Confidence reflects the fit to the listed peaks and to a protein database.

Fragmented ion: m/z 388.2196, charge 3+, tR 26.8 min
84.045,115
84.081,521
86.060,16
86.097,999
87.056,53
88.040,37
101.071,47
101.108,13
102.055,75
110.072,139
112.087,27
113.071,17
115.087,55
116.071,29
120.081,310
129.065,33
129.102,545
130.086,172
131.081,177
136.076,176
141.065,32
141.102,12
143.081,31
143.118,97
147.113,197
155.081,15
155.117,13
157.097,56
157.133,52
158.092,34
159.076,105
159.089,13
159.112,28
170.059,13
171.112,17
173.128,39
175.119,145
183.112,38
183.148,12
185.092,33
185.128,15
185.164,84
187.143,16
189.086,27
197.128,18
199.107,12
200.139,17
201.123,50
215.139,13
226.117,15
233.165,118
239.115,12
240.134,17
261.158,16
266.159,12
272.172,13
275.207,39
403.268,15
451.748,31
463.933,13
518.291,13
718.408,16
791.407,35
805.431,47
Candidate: IFPSTVDQKK
How sure: high
Modifications: none
Elemental formula: C53H87N13O16
Calculated mass: 1161.6394 Da
Explained intensity: 62%
Backbone bonds with an ion: 7 of 9
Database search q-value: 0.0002
Protein: Calreticulin (PANT1444_LOCUS4700, A0A7S0HGS6)
Protein's organism: Phaeocystis antarctica
Precursor neutral mass: 1161.637 Da
Order not fixed by the main ion series: I1-F2, T5-V6
Labelled peaks: 84.05 (Q-17 immonium) | 84.08 (K-17 immonium) | 86.10 (L/I immonium) | 88.04 (D immonium) | 101.07 (Q immonium) | 101.11 (K immonium) | 120.08 (F immonium) | 129.10 (y1-18) | 130.09 (y1-17) | 147.11 (y1) | 233.17 (a2) | 261.16 (b2) | 275.21 (y2) | 403.27 (y3) | 451.75 (y8^2) | 518.29 (y4) | 718.41 (y6) | 805.43 (y7)

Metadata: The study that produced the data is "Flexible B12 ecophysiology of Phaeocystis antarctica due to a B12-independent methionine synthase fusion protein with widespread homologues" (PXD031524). The sample material stems from Phaeocystis antarctica. The enzyme used for digestion was trypsin. Run on Q Exactive.